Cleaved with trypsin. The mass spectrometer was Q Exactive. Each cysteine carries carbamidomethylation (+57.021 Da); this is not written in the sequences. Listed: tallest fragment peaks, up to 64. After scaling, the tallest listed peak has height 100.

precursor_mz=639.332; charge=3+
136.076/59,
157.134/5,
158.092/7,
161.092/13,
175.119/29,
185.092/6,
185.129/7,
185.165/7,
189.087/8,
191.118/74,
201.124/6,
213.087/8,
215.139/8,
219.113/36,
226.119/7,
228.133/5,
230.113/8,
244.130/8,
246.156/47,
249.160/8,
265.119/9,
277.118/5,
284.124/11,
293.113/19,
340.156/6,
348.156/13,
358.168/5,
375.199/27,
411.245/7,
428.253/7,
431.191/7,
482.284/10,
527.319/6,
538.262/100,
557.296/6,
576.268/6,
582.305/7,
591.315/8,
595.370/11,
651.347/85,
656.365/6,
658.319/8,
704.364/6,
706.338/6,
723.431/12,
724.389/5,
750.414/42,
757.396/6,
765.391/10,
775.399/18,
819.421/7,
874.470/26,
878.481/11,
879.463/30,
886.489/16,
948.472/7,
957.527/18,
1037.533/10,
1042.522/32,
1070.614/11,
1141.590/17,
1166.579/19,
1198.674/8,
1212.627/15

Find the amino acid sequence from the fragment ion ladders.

Given a precursor m/z of 639.332 and a charge of 3+, the neutral mass equals 1914.974 Da.

Reading the y ions from the C-terminus, with water plus a proton (19.018) as the start:
y1 175.119: +156.101 = R
y2 246.156: +71.037 = A
y3 375.199: +129.043 = E
y4 538.262: +163.063 = Y
y5 651.347: +113.085 = L/I
y6 750.414: +99.067 = V
y7 879.463: +129.049 = E
y8 1042.522: +163.059 = Y
y9 1141.590: +99.068 = V
y10 1212.627: +71.037 = A
What is left from the last y ion to MH+: 703.35 = a stretch that the mass alone does not identify

b ions: N-terminus first, starting mass one proton (1.007):
b2 219.113: +218.106 = a mass that would fit A + F
b3 348.156: +129.043 = E
b5 576.268: +228.112 = a mass that would fit D + L/I, or E + V, or M + P
b6 704.364: +128.096 = K
b7 775.399: +71.035 = A
b8 874.470: +99.071 = V
b9 1037.533: +163.063 = Y
b10 1166.579: +129.046 = E

That gives [218.106]E[228.112]KAVYEVLYEAR; these steps do not settle the rest. Each L may be isoleucine.

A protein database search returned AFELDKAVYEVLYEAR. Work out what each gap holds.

218.106 Da is AF, whose residues add up to 218.106.
228.112 Da is LD, whose residues add up to 228.111.
Its calculated mass is 1914.973 Da, and the precursor gives 1914.974.

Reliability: 99%
Explained peaks:
136.076  immonium Y
158.092  y1-NH3
175.119  y1
191.118  a2
219.113  b2
244.130  int DK
246.156  y2
265.119  int YE-CO
277.118  int FE
293.113  int YE
348.156  b3
375.199  y3
428.253  int LDKA
538.262  y4
576.268  b5
651.347  y5
704.364  b6
750.414  y6
757.396  b7-H2O
775.399  b7
874.470  b8
879.463  y7
1037.533  b9
1042.522  y8
1141.590  y9
1166.579  b10
1212.627  y10
Likely interfering peptide: TSPDAFVQLAYQLAHVR (3+, m/z 639.34): b2 189.087, y3 411.245, y4 482.284, y5 595.370, y6 723.431, y7 886.489, y8 957.527, y9 1070.614, y10 1198.674